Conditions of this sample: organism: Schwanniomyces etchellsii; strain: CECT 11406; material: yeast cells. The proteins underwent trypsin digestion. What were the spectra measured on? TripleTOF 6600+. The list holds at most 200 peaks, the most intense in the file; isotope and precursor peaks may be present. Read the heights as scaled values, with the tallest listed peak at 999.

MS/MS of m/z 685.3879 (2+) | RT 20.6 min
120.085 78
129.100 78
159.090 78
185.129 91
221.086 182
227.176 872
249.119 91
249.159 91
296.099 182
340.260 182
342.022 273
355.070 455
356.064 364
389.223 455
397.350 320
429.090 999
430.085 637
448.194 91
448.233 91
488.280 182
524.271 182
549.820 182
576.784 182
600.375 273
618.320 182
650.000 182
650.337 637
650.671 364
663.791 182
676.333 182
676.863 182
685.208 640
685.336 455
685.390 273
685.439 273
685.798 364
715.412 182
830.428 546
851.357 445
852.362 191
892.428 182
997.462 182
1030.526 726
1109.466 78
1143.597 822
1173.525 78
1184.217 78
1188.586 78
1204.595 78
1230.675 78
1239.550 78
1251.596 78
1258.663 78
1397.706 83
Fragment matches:
389.223 → y_3 +NQK
488.280 → y_4 +V
715.412 → y_6 +NL
830.428 → y_7 +D
1030.526 → y_9 +AE
1143.597 → y_10 +L
227.176 → b_2 +IL
340.260 → b_3 +L
676.863 → precursor-NH3^2
685.390 → precursor^2
Best match: ILLAEDNLVNQK [90%]
Modifications: none | Chemical formula: C60H104N16O20 | Calculated monoisotopic mass: 1368.7613 Da | Error: -0.0 ppm | Bond coverage: 6 of 11 | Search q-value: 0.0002 | Observed mass: 1368.761 Da